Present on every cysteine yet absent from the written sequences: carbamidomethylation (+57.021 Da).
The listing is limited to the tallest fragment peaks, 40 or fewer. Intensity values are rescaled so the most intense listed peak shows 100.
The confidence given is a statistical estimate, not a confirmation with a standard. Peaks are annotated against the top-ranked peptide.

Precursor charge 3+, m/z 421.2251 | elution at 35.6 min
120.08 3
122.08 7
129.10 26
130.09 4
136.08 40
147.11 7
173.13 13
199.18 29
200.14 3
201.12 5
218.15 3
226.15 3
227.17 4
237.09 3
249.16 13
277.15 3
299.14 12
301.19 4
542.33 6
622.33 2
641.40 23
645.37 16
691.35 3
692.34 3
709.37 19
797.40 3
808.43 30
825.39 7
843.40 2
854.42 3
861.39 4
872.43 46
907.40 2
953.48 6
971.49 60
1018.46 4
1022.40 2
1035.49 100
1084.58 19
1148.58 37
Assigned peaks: 147.11: y1 +K, 218.15: y2 +A, 622.33: y5 +RTM[Oxidation], 709.37: y6 +S, 872.43: y7 +Y, 1035.49: y8 +Y, 1148.58: y9 +L, 227.17: b2 +LL, 129.10: y1-H2O, 130.09: y1-NH3, 200.14: y2-H2O, 201.12: y2-NH3, 301.19: y3-CH4SO, 645.37: y6-CH4SO, 691.35: y6-H2O, 692.34: y6-NH3, 808.43: y7-CH4SO, 854.42: y7-H2O, 971.49: y8-CH4SO, 1018.46: y8-NH3, 1084.58: y9-CH4SO, 199.18: a2, 249.16: internal-LY-CO, 277.15: internal-LY, 136.08: immonium Y
Assignment: LLYYSRTM[Oxidation]AK (prob. 0.99)
Mods: oxidation on M8
Intensity explained: 83%
Bonds covered: 7 of 9
Protein match: Small integral membrane protein 26 (SMIM26, A0A096LP01)
Protein positions: 28-37
Measured neutral mass: 1260.653 Da

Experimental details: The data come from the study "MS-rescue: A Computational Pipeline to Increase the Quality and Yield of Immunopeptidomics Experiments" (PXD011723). The analysed material came from Homo sapiens. Recorded for this sample: strain: Jurkat; material: cells; health: T-cell acute lymphoblastic leukemia; treatment: lysis with sodium deoxycholate; dose: 0.25% (w/v); extract: HLA class I immunoprecipitation (W6/32); fraction: pooled odd fractions. Peptides analyzed as is, no protease digest. Spectra were acquired on Orbitrap Fusion Lumos.